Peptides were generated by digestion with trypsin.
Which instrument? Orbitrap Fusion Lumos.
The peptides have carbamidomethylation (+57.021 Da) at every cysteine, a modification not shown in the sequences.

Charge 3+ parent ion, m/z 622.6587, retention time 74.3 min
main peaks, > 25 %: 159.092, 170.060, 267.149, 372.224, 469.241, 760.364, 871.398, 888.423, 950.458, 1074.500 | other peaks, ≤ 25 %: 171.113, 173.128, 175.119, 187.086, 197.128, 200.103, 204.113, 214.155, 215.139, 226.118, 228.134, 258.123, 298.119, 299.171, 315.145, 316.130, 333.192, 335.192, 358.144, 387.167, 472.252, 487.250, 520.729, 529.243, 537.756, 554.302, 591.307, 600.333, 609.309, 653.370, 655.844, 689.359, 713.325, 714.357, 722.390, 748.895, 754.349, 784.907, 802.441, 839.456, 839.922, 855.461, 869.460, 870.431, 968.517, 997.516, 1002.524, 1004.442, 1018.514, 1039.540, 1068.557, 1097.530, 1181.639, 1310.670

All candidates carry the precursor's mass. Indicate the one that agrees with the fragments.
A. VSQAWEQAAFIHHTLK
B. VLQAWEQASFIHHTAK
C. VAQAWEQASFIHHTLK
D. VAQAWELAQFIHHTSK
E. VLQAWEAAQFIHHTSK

Select D (VAQAWELAQFIHHTSK).

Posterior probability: 99%
Labelled peaks:
335.192 → y3+
472.252 → y4+
609.309 → y5+
722.390 → y6+
1068.557 → y9+
1181.639 → y10+
1310.670 → y11+
655.844 → y11++
748.895 → y12++
171.113 → b2+
299.171 → b3+
869.460 → b8+
997.516 → b9+
159.092 → y3-H2O++
591.307 → y5-H2O+
839.922 → y14-NH3++
689.359 → b12-NH3++
387.167 → internal AWE